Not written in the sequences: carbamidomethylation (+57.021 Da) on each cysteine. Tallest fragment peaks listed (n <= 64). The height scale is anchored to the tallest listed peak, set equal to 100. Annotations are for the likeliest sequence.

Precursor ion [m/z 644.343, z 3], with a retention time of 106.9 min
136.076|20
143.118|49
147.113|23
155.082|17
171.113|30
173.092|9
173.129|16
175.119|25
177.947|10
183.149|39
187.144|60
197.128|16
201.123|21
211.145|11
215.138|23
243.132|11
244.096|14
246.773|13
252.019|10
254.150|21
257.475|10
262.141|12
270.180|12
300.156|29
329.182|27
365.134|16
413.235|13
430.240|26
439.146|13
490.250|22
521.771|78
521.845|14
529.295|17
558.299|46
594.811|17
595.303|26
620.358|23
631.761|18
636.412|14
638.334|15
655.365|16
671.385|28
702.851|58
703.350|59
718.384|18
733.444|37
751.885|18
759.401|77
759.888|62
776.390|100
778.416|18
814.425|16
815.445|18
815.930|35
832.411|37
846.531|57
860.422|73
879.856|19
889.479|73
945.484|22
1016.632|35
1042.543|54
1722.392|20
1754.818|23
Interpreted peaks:
776.39 → b6
521.77 → y9^2+
889.48 → b7
1042.54 → y9
832.41 → y7
147.11 → y1
945.48 → y8
490.25 → y4
638.33 → p-18^3+
262.14 → y2
First choice: TFRIEEIPLDQVDIDK (prob. 90%)
Modified residues: none
Elemental formula: C86H139N21O29
Share of listed intensity explained: 23%
Cleavages seen: 7 of 15
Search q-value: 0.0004
Protein match: Ubiquitin carboxyl-terminal hydrolase 7 (Usp7, Q6A4J8)
Residues: 970-985
Protein's organism: Mus musculus
Precursor neutral mass: 1930.007 Da

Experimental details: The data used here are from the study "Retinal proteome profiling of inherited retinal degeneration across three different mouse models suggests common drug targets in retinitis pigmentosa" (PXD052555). Species of origin: Mus musculus. Experimental condition: material: retina; genotype: wild type; health: healthy; time: postnatal day 38; setting: dark rearing to postnatal day 28, then cyclic light rearing for 9 days; sex: female. The protein sample was treated with trypsin for digestion. Recorded with HCD fragmentation (instrument: Q Exactive).